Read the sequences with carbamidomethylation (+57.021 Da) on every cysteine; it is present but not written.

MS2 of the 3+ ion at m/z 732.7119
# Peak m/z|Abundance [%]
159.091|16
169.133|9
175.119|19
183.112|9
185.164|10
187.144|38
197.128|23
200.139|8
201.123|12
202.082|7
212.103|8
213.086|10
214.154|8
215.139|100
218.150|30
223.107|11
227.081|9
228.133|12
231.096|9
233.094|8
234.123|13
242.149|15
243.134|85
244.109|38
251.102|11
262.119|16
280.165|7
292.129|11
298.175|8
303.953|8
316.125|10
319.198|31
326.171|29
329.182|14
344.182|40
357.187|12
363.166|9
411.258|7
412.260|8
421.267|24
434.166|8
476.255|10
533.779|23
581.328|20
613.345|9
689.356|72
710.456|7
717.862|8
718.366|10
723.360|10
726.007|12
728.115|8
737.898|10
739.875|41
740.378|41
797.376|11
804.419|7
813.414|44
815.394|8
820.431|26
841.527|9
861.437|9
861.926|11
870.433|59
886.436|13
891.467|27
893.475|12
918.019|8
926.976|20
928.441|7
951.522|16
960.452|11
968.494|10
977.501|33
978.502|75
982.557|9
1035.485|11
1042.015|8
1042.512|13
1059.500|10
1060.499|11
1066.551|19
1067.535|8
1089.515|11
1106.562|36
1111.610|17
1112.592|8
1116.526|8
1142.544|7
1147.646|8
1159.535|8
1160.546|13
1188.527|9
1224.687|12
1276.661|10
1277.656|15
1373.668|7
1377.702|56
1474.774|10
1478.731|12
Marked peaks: 218.150 -> y2 +AK; 319.198 -> y3 +T; 581.328 -> y5 +YV; 951.522 -> y8 +RVD; 1066.551 -> y9 +D; 533.779 -> y9++; 1377.702 -> y12 +PVD; 689.356 -> y12++; 1478.731 -> y13 +T; 739.875 -> y13++; 813.414 -> y14++ +F; 870.433 -> y15++ +N; 926.976 -> y16++ +L; 977.501 -> y17++ +T; 1042.015 -> y18++ +E; 243.134 -> b2 +IE; 344.182 -> b3 +T; 200.139 -> y2-H2O; 201.123 -> y2-NH3; 861.437 -> y15-H2O++; 861.926 -> y15-NH3++; 968.494 -> y17-H2O++; 326.171 -> b3-H2O; 215.139 -> a2; 169.133 -> int PV-CO; 197.128 -> int PV; 213.086 -> int ET-H2O; 228.133 -> int LN; 231.096 -> int ET; 234.123 -> int NF-CO; 262.119 -> int NF; 280.165 -> int TPV-H2O; 298.175 -> int TPV; 329.182 -> int TLN; 363.166 -> int NFT; 740.378 -> y13++ isotope; 1042.512 -> y18++ isotope
Top hit: IETLNFTPVDDRVDYVTAK, 0.99
Monoisotopic mass: 2195.1110 Da; Precursor mass error: +1.3 ppm; Matched intensity: 54%; From protein: Nebulin (Neb, A0A571BF58); Position in protein: 4875-4893; Organism: Mus musculus; Neutral mass: 2195.114 Da; Residues whose order the peaks leave open: P8-D10, R12-D14, Y15-V16, A18-K19
Probable co-eluting peptide: SGGNYQISYLENSAHLTIVK (3+, m/z 732.04): 202.082 -> b3; 316.125 -> b4; 710.456 -> y6; 1111.610 -> y10; 1224.687 -> y11

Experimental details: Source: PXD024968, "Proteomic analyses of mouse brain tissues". Sample: Mus musculus. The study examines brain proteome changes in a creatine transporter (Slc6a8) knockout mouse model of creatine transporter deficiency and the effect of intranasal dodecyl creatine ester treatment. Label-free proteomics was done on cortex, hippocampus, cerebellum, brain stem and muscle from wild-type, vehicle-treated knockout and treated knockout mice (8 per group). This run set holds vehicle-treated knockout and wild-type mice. Digestion protease: trypsin. Tandem mass spectra were obtained on Q Exactive HF by means of HCD fragmentation.